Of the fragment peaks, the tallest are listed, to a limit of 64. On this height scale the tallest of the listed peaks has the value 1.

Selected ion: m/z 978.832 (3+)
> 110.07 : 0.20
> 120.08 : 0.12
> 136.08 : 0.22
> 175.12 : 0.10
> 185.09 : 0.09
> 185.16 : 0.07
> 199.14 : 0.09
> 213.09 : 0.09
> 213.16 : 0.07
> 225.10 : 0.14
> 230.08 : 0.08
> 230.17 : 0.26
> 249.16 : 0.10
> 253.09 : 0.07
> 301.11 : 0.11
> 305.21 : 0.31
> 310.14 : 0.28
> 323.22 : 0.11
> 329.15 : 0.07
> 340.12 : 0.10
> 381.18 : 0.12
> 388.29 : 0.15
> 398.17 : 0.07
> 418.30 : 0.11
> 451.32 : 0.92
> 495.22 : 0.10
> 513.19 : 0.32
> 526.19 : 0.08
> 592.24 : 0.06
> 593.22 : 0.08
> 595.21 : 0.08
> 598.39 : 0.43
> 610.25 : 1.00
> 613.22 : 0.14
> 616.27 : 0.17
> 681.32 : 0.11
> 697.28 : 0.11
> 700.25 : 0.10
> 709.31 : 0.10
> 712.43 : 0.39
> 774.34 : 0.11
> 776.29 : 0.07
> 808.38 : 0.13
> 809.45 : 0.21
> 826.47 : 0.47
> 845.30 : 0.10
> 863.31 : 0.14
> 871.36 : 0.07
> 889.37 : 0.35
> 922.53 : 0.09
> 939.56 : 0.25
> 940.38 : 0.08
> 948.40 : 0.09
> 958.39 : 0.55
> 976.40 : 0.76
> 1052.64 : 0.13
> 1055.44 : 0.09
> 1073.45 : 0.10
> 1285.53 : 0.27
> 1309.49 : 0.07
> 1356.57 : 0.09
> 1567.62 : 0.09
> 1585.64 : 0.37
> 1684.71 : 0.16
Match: IYSHDGTDSPPDANDVVVILNNFK[TMTpro]
Estimated confidence: 99%
Modifications: a TMTpro tag on K24
Share of listed intensity explained: 82%
Bond coverage: 15 of 23
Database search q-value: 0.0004
Species: Mus musculus
Measured neutral mass: 2933.474 Da
Order taken from the database: I1-D5, G6-T7, P11-D12, N14-D15
Annotated peaks: int(PPDAND) (610.25), y1 (451.32), b9 (976.40), b9-18 (958.39), y4 (826.47), y2 (598.39), y3 (712.43), b15 (1585.64), b8 (889.37), int(PDAND) (513.19), intact tag (305.21), int(PPD) (310.14), b12 (1285.53), y5 (939.56), immonium Y (136.08), y4-17 (809.45), immonium H (110.07), b5 (616.27), b16 (1684.71), int(SH) (225.10), y6 (1052.64), int(PPDA) (381.18), immonium F (120.08), b7 (774.34), int(DAN) (301.11), b10 (1073.45), int(PPDAN) (495.22), a2 (249.16), int(SHD) (340.12), int(SP) (185.09), y5-17 (922.53), b10-18 (1055.44), int(VV) (199.14), int(PD) (213.09), b13 (1356.57), a9 (948.40), b15-18 (1567.62), int(ND) (230.08), int(VI-28) (185.16), int(VI) (213.16), b8-18 (871.36), int(PDAN) (398.17), int(NDV) (329.15), int(HD) (253.09)

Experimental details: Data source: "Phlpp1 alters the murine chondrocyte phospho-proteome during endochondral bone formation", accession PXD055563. The specimen is from Mus musculus. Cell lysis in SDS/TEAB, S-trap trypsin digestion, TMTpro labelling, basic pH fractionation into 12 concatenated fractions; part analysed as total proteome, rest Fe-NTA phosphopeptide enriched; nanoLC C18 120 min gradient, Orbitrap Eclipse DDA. Sample conditions: material: chondrocytes; extract: total protein (unenriched); fraction: 01. Protein cleavage by trypsin.